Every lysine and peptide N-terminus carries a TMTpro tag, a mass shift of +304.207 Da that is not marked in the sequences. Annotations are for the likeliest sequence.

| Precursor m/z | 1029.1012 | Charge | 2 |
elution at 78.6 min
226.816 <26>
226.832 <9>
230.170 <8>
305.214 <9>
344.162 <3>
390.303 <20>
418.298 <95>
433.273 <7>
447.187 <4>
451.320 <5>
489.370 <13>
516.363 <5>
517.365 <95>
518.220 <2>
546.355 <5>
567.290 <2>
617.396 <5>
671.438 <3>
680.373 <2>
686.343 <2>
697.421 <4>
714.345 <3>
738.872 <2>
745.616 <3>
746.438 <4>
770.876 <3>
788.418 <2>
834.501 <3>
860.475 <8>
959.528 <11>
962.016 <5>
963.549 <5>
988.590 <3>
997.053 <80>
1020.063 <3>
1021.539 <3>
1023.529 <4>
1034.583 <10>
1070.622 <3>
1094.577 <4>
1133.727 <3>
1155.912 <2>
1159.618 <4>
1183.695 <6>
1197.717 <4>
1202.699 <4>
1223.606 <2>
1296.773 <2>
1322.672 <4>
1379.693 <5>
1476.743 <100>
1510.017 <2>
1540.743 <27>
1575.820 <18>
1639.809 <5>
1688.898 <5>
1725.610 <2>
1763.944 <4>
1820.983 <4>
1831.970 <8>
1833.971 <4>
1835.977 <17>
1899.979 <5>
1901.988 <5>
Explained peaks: [(451.320, "y1+ +K"), (1197.717, "y7+"), (433.273, "b1+ +Q"), (546.355, "b2+ +I"), (617.396, "b3+ +A"), (746.438, "b4+ +E"), (860.475, "b5+ +N"), (1070.622, "b7+ +PI"), (1183.695, "b8+ +L"), (1296.773, "b9+ +L"), (697.421, "y3-CH4SO+"), (1133.727, "y7-CH4SO+"), (305.214, "intact tag")]
Interpretation: QIAENPILLYM[Oxidation]K (90%)
Mods: oxidation on M11 | Share of listed intensity explained: 9% | Bond coverage: 9 of 11 | Residues the ladder does not order: P6-I7, Y10-M11

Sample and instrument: Digestion enzyme: trypsin. Recorded on Orbitrap Fusion Lumos.